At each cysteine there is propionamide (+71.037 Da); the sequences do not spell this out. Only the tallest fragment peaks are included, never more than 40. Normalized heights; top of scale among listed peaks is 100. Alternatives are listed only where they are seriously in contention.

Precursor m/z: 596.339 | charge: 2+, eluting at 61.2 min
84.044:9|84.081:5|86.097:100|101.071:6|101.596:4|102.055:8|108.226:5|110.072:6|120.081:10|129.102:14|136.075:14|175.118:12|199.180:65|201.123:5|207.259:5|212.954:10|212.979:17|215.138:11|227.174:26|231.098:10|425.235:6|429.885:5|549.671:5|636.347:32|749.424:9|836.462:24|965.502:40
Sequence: LLESLGQLYR
How sure: 0.99
Modified residues: none
Explained intensity: 77%
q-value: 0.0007
Protein's organism: Bos taurus
Fragment matches:
* 86.097 = L/I immonium
* 199.180 = a2
* 965.502 = y8
* 636.347 = y5
* 227.174 = b2
* 836.462 = y7
* 136.075 = Y immonium
* 175.118 = y1
* 84.044 = E-H2O immonium
* 749.424 = y6
* 102.055 = E immonium
* 425.235 = b4-H2O
* 101.071 = Q immonium
* 201.123 = internal SL

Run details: Origin (species): Bos taurus. Recorded for this sample: strain: German Holstein; material: kidney cortex and medulla; medium: total mixed ration, 15% crude protein. enzyme=trypsin. Which instrument? Q Exactive HF.